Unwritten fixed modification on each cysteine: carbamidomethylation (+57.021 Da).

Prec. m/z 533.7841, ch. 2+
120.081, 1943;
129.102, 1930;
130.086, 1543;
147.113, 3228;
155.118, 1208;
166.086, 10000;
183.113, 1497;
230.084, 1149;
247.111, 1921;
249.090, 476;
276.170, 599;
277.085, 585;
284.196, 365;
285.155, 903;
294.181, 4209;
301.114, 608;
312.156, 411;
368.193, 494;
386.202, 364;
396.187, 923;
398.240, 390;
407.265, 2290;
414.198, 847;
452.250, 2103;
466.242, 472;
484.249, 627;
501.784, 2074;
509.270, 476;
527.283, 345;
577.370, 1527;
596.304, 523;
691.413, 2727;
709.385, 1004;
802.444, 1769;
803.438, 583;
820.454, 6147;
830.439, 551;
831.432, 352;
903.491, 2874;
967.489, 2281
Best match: VM(+15.99)ENGLLFK (very high, 99%)
Theoretical neutral mass: 1065.5529 Da | Error: +0.7 ppm | Source protein: Glycerol-3-phosphate dehydrogenase 1-like protein (GPD1L, Q8N335) | Protein's organism: Homo sapiens | Measured neutral mass: 1065.554 Da | Stretches of unproven order: G5-L6
Ion assignments:
120.081,immonium F
129.102,y1-H2O
130.086,y1-NH3
147.113,y1
183.113,b2-CH4SO
247.111,b2
249.090,int(M(+15.99)E-CO)
276.170,y2-H2O
277.085,int(M(+15.99)E)
284.196,int(GLL)
285.155,int(NGL)
294.181,y2
301.114,int(ENG)
312.156,b3-CH4SO
398.240,int(NGLL)
407.265,y3
414.198,int(ENGL)
452.250,y8-CH4SO++
484.249,y8++
501.784,precursor-CH4SO++
577.370,y5
596.304,b6-CH4SO
691.413,y6
709.385,b7-CH4SO
802.444,y7-H2O
820.454,y7
903.491,y8-CH4SO
967.489,y8

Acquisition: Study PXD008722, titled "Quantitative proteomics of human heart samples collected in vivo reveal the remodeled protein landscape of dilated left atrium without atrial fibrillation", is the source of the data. The sample analysed here came from Homo sapiens. Recorded for this sample: material: right atrium biopsy; clinical group: mitral valve regurgitation; fraction: 1. The enzyme used for digestion was trypsin. Acquired on Q Exactive with HCD.